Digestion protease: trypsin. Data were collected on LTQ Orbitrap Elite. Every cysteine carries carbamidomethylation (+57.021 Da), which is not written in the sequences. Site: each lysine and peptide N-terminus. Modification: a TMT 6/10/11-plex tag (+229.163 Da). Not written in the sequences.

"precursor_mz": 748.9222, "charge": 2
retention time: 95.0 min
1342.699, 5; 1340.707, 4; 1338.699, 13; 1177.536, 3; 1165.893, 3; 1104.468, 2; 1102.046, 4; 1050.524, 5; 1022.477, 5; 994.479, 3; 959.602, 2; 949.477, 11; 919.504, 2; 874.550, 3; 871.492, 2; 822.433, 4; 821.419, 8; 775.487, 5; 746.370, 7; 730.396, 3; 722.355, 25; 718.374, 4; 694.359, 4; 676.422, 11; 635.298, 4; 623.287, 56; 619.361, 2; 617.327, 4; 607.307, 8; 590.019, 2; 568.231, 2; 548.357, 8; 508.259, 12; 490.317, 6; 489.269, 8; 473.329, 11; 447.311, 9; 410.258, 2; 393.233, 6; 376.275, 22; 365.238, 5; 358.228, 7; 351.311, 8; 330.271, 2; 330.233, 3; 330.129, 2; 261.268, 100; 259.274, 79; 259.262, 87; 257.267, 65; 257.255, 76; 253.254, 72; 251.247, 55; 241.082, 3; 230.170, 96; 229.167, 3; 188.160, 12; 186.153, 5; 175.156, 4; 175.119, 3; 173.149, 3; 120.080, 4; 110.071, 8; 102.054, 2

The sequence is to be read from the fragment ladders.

Precursor record: m/z 748.9222 | charge 2+ | neutral mass 1495.830 Da.

The y series is read from the C-terminus and starts from water plus a proton (19.018):
y1 376.275: +357.257 = K(+229.16)
y2 447.311: +71.036 = A
y3 548.357: +101.046 = T
y4 676.422: +128.065 = Q
y5 775.487: +99.065 = V
y6 874.550: +99.063 = V
Subtracting the last y ion from MH+: 622.29 = a gap (residues unknown)

Take a proton (1.007) as the start and read the b series from the N-terminus:
b1 393.233: +392.226 = Y with the terminal +229.16
b2 508.259: +115.026 = D
b3 623.287: +115.028 = D
b4 722.355: +99.068 = V
b5 821.419: +99.064 = V
b6 949.477: +128.058 = Q
b7 1050.524: +101.047 = T
(MH+ - H2O) less the final b ion: 428.30 = possibly A + K(+229.16)

The peptide that matches is YDDVVQTAK, with a calculated mass of 1495.829 Da.

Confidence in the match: confident
Fragment annotation:
mz,ion
230.170,whole tag
365.238,a1
376.275,y1
393.233,b1
447.311,y2
508.259,b2
548.357,y3
623.287,b3
676.422,y4
694.359,a4
722.355,b4
775.487,y5
821.419,b5
874.550,y6
949.477,b6
1050.524,b7